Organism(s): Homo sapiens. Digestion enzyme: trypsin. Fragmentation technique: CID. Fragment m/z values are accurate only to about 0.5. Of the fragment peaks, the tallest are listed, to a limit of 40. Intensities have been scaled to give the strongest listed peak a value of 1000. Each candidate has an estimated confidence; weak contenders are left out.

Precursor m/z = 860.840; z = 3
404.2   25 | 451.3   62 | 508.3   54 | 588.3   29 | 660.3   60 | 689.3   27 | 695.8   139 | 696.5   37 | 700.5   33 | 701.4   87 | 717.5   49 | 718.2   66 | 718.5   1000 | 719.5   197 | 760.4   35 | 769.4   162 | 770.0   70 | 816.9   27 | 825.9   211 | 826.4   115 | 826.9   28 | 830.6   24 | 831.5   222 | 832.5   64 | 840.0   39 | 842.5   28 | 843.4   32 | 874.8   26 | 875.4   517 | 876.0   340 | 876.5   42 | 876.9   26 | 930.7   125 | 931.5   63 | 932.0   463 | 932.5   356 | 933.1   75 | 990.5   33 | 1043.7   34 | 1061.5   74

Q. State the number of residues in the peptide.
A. 20 residues in total.

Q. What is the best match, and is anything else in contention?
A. [TMTpro]-VALIC[Carbamidomethyl]EASGGGAFLVLPLGK[TMTpro]
Match probability: 99%

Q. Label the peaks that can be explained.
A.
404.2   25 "b1+" | 451.3   62 "y1+" | 508.3   54 "y2+" | 588.3   29 "b3+" | 660.3   60 "?" | 689.3   27 "?" | 695.8   139 "b12++" | 696.5   37 "?" | 700.5   33 "y4-H2O+" | 701.4   87 "b4+" | 717.5   49 "?" | 718.2   66 "?" | 718.5   1000 "y4+" | 719.5   197 "y4+ isotope" | 760.4   35 "?" | 769.4   162 "b13++" | 770.0   70 "?" | 816.9   27 "b14-H2O++" | 825.9   211 "b14++" | 826.4   115 "?" | 826.9   28 "?" | 830.6   24 "?" | 831.5   222 "y5+" | 832.5   64 "y5+ isotope" | 840.0   39 "?" | 842.5   28 "?" | 843.4   32 "b5-H2O+" | 874.8   26 "?" | 875.4   517 "b15++" | 876.0   340 "?" | 876.5   42 "?" | 876.9   26 "?" | 930.7   125 "y6+" | 931.5   63 "?" | 932.0   463 "b16++" | 932.5   356 "?" | 933.1   75 "?" | 990.5   33 "b6+" | 1043.7   34 "y7+" | 1061.5   74 "b7+"